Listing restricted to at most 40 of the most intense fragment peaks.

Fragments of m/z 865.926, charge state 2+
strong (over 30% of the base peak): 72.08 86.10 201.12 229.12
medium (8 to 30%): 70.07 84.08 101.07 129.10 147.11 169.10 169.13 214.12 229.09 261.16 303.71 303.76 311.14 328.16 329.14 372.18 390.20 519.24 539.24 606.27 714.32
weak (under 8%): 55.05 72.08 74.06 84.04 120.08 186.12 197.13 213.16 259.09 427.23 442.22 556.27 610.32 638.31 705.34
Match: DLVNNVLEEVSEENK - 99%
Modifications: none
Bond coverage: 9 of 14
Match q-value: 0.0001
Source protein: Deoxyadenosine/deoxycytidine kinase (Dck) (FTRO_0080260, A0A3F3H149)
Order taken from the database: D1-L2, V3-N4, V6-E9
Peak labels: y1 (147.11), y2 (261.16), y3 (390.20), y4 (519.24), y5 (606.27), y6 (705.34), b2 (229.12), b4 (442.22), b5 (556.27), y1-H2O (129.10), y3-H2O (372.18), b5-NH3 (539.24), b6-NH3 (638.31), a2 (201.12), int. VN-CO (186.12), int. LV (213.16), int. VN (214.12), int. NN (229.09), int. EE (259.09), int. VNNV (427.23), imm V (72.08), imm E-H2O (84.04), imm K-NH3 (84.08), imm L/I (86.10)

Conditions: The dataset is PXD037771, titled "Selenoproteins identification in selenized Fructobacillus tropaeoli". This one is from Fructobacillus tropaeoli. Sample details: strain: CRL 2034; material: cell-free extract; medium: MRSf; time: 24 h growth; extract: size-exclusion chromatography selenium peak fraction, trypsin digest. The peptides result from digestion with trypsin. Spectra from Q Exactive HF, fragmentation method HCD.